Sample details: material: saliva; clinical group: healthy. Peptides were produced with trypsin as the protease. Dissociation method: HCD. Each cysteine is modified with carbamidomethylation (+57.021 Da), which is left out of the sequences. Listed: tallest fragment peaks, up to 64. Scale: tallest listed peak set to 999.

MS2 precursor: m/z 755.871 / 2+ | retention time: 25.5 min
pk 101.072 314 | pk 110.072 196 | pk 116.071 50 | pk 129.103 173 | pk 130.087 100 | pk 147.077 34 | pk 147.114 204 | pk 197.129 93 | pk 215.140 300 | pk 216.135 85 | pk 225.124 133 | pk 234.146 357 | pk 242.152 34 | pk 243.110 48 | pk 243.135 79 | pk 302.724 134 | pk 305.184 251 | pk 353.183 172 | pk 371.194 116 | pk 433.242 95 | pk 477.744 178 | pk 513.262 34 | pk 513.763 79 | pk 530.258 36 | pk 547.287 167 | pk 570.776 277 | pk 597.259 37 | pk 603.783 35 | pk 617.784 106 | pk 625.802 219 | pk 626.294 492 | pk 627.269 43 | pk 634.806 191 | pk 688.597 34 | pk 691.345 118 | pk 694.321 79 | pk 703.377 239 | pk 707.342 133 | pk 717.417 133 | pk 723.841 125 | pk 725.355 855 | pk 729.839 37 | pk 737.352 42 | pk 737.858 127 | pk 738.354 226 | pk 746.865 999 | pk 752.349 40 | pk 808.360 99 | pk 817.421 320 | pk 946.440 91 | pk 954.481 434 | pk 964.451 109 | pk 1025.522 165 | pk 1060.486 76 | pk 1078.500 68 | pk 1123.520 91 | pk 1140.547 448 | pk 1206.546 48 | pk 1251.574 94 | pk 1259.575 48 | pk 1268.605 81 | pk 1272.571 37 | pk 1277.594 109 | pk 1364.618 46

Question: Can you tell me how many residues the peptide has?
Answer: Residue count: 14.

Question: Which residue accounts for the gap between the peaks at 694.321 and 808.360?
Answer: Between the peaks lies a gap of 114.039, matching asparagine (N), for which the residue mass is 114.043.

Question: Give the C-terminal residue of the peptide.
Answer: Residue: lysine (K).

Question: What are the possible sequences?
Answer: ELQN(deam)AHNGVNQASK
Confidence: 99%
Not ruled out: none

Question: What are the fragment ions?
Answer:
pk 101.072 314 Imm-Q | pk 110.072 196 Imm-H | pk 116.071 50 ? | pk 129.103 173 y1-H2O | pk 130.087 100 y1-NH3 | pk 147.077 34 ? | pk 147.114 204 y1 | pk 197.129 93 ? | pk 215.140 300 a2 | pk 216.135 85 y2-H2O | pk 225.124 133 b2-H2O | pk 234.146 357 y2 | pk 242.152 34 internal LQ | pk 243.110 48 internal NQ | pk 243.135 79 b2 | pk 302.724 134 ? | pk 305.184 251 y3 | pk 353.183 172 b3-H2O | pk 371.194 116 b3 | pk 433.242 95 y4 | pk 477.744 178 y9 2+ | pk 513.262 34 y10 2+ | pk 513.763 79 ? | pk 530.258 36 y5-NH3 | pk 547.287 167 y5 | pk 570.776 277 y11 2+ | pk 597.259 37 ? | pk 603.783 35 b11 2+ | pk 617.784 106 ? | pk 625.802 219 y12-H2O 2+ | pk 626.294 492 y12-NH3 2+ | pk 627.269 43 ? | pk 634.806 191 y12 2+ | pk 688.597 34 ? | pk 691.345 118 y13 2+ | pk 694.321 79 b6 | pk 703.377 239 y7 | pk 707.342 133 ? | pk 717.417 133 ? | pk 723.841 125 ? | pk 725.355 855 ? | pk 729.839 37 ? | pk 737.352 42 ? | pk 737.858 127 ? | pk 738.354 226 ? | pk 746.865 999 precursor-H2O 2+ | pk 752.349 40 ? | pk 808.360 99 b7 | pk 817.421 320 y8 | pk 946.440 91 b9-H2O | pk 954.481 434 y9 | pk 964.451 109 b9 | pk 1025.522 165 y10 | pk 1060.486 76 b10-H2O | pk 1078.500 68 b10 | pk 1123.520 91 y11-NH3 | pk 1140.547 448 y11 | pk 1206.546 48 b11 | pk 1251.574 94 y12-NH3 | pk 1259.575 48 b12-H2O | pk 1268.605 81 y12 | pk 1272.571 37 ? | pk 1277.594 109 b12 | pk 1364.618 46 b13

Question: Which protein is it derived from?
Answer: Suprabasin (SBSN, Q6UWP8), residues 526 to 539.

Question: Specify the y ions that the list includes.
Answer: y1, y2, y3, y4, y5, y7, y8, y9, y10, y11, y12 and y13.

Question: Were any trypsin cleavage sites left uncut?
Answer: Zero missed sites.

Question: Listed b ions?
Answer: b2, b3, b6, b7, b9, b10, b11, b12 and b13.